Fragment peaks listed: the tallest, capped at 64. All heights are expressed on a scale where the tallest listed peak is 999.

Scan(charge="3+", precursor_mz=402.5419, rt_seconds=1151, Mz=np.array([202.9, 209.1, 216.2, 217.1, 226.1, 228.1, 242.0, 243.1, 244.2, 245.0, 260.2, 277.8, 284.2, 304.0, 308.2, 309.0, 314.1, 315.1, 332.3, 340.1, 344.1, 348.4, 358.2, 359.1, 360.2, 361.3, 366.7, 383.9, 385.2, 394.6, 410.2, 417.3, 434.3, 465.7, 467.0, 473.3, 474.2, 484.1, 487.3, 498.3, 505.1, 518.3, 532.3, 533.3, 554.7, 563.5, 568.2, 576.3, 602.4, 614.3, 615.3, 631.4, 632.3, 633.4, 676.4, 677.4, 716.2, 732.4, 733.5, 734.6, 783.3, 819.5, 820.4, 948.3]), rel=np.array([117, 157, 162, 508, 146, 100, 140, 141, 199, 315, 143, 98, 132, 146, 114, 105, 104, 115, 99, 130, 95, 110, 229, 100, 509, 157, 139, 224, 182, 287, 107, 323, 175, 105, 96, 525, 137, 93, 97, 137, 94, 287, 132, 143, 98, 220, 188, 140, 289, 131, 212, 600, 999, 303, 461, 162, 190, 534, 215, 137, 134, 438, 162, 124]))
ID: AADESTGTIGKR
Reliability: 99%
Modified residues: none
Chemical formula: C48H84N16O20
Monoisotopic mass: 1204.6048 Da
Precursor error: -0.8 ppm
Share of listed intensity explained: 38%
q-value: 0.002
Neutral mass: 1204.604 Da
Residues whose order the peaks leave open: D3-E4, G10-R12
Assignments: [(245.0, "y7+++"), (360.2, "y3"), (361.3, "y3 isotope"), (366.7, "y7++"), (410.2, "y8++"), (473.3, "y4"), (532.3, "y10++"), (631.4, "y6"), (632.3, "b7"), (633.4, "b7 isotope"), (732.4, "y7"), (733.5, "y7 isotope"), (819.5, "y8"), (820.4, "y8 isotope")]

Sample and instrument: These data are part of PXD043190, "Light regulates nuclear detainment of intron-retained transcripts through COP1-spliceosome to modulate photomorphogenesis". The sample was obtained from Arabidopsis thaliana. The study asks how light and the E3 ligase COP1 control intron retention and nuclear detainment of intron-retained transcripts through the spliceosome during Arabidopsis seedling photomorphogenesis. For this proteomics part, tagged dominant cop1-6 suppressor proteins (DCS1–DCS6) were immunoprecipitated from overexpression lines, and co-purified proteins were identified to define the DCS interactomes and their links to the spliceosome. Digested with trypsin. Mass spectrometer Orbitrap Fusion, fragmentation HCD. Fragments were measured at unit resolution, so match them within 0.5 m/z.